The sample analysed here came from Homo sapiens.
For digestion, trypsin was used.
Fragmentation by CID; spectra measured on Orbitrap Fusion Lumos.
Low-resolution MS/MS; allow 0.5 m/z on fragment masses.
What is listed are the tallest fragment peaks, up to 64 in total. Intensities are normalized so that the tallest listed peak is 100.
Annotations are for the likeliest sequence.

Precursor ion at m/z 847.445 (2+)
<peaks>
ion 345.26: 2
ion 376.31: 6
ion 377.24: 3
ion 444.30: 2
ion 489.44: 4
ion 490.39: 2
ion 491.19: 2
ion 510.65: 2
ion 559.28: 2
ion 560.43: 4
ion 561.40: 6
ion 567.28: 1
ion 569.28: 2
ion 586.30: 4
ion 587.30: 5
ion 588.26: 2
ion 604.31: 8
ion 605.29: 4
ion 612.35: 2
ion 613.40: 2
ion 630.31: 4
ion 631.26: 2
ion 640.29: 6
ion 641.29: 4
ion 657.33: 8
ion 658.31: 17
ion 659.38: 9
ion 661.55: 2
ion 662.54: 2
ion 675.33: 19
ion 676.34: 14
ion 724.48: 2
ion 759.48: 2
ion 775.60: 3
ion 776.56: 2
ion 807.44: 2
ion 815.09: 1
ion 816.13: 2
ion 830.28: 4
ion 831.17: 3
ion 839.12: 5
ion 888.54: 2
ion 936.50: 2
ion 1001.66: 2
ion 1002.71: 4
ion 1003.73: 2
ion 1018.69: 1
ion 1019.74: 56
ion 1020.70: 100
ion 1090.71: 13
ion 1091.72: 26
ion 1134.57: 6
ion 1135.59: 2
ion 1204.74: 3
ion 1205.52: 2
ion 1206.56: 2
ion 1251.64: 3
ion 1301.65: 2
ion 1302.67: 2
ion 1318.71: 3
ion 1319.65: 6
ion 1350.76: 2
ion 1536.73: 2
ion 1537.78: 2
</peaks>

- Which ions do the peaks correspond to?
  {"376.31": "y1 +K[TMT6plex]", "489.44": "y2 +L", "560.43": "y3 +A", "661.55": "y4 +T", "775.60": "y5 +N", "1019.74": "y7 +PF", "1090.71": "y8 +A", "604.31": "b5", "675.33": "b6 +A", "1134.57": "b10", "1318.71": "b12 +AL", "1001.66": "y7-H2O", "1002.71": "y7-NH3", "586.30": "b5-H2O", "587.30": "b5-NH3", "657.33": "b6-H2O", "658.31": "b6-NH3", "1301.65": "b12-NH3", "588.26": "b5-NH3 iso1", "659.38": "b6-NH3 iso1", "1003.73": "y7-NH3 iso1", "1135.59": "b10 iso1"}

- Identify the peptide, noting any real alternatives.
  1) SC[Carbamidomethyl]ENLAPFNTALK[TMT6plex], probability 99%

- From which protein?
  Aminoacyl tRNA synthase complex-interacting multifunctional protein 2 (AIMP2, Q13155), residues 305 to 317.

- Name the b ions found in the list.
  b5, b6, b10 and b12.